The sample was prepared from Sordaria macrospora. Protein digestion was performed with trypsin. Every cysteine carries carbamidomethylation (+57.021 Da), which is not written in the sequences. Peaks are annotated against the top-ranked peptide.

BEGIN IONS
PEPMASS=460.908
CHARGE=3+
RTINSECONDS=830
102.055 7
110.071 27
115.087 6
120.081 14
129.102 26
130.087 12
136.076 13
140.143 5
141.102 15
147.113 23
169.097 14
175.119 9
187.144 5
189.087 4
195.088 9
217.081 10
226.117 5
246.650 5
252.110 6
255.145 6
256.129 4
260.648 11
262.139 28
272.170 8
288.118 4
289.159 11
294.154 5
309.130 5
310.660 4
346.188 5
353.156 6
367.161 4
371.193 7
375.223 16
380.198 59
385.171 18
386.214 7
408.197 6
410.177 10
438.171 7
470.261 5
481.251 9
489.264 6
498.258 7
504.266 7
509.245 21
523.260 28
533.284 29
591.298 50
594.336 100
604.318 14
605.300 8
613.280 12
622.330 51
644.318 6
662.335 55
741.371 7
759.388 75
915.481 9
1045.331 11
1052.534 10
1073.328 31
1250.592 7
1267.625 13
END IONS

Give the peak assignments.
a6 at 594.336, y7 at 759.388, y7++ at 380.198, y6 at 662.335, b6 at 622.330, y5 at 591.298, y2 at 262.139, b5 at 523.260, imm H at 110.071, y1-H2O at 129.102, y1 at 147.113, int. PASE at 385.171, y3 at 375.223, int. PA-CO at 141.102, b6-H2O at 604.318, int. PA at 169.097, y12 at 1267.625, int. PASEID at 613.280, y1-NH3 at 130.087, int. SE at 217.081, int. TNHG at 410.177, y10 at 1052.534, int. HG at 195.088, y9 at 915.481, b6-NH3 at 605.300, int. PASEI at 498.258, y7-H2O++ at 371.193, y7-H2O at 741.371, y4 at 504.266, y12-NH3 at 1250.592, imm E at 102.055, int. TNH at 353.156, int. NHGV at 408.197, y6-H2O at 644.318, int. NH at 252.110, a2 at 187.144, int. NHG at 309.130, int. HGV at 294.154, int. SE-CO at 189.087, int. ASE at 288.118, int. PAS at 256.129

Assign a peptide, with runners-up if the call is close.
LTNHGVPASEIDK
Match probability: 99%
Competing matches: none in contention

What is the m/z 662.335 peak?
m/z: 662.335 | Ion: y6 | Description: the last 6 residues (ASEIDK), charge 1+

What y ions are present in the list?
y1, y2, y3, y4, y5, y6, y7, y9, y10 and y12.

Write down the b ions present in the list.
b5 and b6.